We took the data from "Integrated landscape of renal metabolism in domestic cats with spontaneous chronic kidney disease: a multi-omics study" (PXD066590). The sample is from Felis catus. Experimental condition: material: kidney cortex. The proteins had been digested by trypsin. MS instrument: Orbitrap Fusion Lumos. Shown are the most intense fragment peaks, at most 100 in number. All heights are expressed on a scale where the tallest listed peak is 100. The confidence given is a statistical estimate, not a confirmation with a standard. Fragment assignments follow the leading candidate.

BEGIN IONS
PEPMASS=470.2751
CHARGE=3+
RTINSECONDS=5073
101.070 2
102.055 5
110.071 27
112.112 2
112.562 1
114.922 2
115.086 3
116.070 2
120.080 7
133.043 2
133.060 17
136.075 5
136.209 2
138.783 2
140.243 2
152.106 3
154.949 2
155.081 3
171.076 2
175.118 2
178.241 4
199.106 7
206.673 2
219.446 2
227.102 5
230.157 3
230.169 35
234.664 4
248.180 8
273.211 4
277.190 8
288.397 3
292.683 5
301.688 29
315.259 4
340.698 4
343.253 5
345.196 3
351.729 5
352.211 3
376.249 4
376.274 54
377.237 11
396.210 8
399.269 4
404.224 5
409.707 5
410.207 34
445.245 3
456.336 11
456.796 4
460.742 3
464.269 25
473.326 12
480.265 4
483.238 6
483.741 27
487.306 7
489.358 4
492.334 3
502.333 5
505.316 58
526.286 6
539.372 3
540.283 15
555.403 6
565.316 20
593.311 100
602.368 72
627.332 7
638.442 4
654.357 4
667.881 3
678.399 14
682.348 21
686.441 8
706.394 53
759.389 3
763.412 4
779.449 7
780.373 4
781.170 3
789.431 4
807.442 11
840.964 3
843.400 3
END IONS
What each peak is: immonium E = 102.055 | immonium F = 120.080 | int(TP) = 199.106 | int(PE) = 227.102 | tag ion = 230.169 | y3-H2O(2+) = 292.683 | y3(2+) = 301.688 | y4(2+) = 352.211 | y1 = 376.274 | b1 = 377.237 | b2 = 464.269 | y2-H2O = 487.306 | y2 = 505.316 | a3 = 565.316 | b3 = 593.311 | y3 = 602.368 | a4 = 678.399 | b4 = 706.394 | a5 = 779.449 | b5-H2O = 789.431 | b5 = 807.442
Leading candidate: (tmt)-FSELTPEK(tmt)
Chance of being right: 0.99
Error: +1.4 ppm; Intensity explained: 58%; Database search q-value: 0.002